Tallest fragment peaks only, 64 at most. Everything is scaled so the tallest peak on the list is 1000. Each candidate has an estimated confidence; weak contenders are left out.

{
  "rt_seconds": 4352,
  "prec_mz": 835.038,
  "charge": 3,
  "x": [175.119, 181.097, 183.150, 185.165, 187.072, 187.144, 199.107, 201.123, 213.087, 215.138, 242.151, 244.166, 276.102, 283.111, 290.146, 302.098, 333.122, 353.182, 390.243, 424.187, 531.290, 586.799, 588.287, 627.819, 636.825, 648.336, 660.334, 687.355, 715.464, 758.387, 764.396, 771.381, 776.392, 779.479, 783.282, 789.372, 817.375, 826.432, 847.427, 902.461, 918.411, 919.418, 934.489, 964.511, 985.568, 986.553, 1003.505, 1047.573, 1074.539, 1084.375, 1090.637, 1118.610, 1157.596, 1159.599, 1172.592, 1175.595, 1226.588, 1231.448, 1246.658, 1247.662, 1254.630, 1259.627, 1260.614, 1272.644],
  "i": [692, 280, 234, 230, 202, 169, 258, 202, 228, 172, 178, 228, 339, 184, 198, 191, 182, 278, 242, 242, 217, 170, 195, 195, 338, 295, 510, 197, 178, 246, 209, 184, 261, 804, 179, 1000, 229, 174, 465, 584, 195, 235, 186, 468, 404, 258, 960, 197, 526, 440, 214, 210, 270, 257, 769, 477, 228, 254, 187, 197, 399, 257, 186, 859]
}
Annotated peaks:
y1 175.119
y2 290.146
y4 531.290
y5 660.334
y6 789.372
y7 902.461
y8 1003.505
y9 1074.539
y10 1175.595
y11 1272.644
y11++ 636.825
b2 276.102
b3 333.122
b10 1084.375
b11 1231.448
y10-H2O 1157.596
y11-H2O 1254.630
y11-H2O++ 627.819
internal PT-H2O 181.097
internal GE 187.072
internal TL-CO 187.144
internal PT 199.107
internal TL 215.138
internal QI 242.151
internal GED 302.098
Best match: C[Propionamide]TGYTGEGEDFPTATLEEQIDR
ID confidence: 0.70

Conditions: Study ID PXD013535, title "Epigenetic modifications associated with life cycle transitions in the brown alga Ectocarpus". The sample was taken from Ectocarpus siliculosus. Sample conditions: strain: Ec32; material: histones from isolated nuclei; extract: acid-extracted histones, SDS-PAGE gel band, protease digest. The digestion used trypsin. Instrument = Q Exactive HF-X; fragmentation = HCD.